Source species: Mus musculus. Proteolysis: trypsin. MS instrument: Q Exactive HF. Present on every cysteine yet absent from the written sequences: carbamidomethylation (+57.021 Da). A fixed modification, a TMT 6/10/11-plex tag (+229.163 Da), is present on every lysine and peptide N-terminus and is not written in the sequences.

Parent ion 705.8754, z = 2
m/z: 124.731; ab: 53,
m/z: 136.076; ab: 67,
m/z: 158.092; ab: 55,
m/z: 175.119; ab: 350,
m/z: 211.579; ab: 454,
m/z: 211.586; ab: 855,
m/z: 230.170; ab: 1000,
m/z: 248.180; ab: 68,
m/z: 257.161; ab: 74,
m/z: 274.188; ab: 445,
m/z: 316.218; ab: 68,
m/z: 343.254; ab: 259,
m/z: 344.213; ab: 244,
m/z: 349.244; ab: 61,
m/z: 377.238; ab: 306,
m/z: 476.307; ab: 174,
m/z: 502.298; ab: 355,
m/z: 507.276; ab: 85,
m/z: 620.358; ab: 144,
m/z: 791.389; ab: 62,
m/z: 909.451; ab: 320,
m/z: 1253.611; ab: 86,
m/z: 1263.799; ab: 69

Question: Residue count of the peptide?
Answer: 10 residues long.

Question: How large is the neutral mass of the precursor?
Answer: (m/z − 1.00728) × 2 = 1409.736 Da.

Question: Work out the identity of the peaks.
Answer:
  136.076 imm Y
  158.092 y1-NH3
  175.119 y1
  230.170 whole tag
  257.161 y2-NH3
  274.188 y2
  316.218 a1
  344.213 b1
  502.298 y4
  507.276 b2
  620.358 b3
  791.389 y7
  909.451 b6

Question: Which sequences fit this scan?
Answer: NYLSSDVEVR
ID confidence: 99%
Could also be: none

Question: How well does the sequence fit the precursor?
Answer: Since the calculated m/z is 705.8750, the error works out to +0.6 ppm.

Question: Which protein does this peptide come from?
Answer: Glycerol-3-phosphate dehydrogenase, mitochondrial (Gpd2, Q64521), residues 381 to 390.

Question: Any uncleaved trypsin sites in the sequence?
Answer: Zero.

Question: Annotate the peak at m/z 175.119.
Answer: The annotation at m/z 175.119 is y1, which stands for the last residue (R), charge 1+.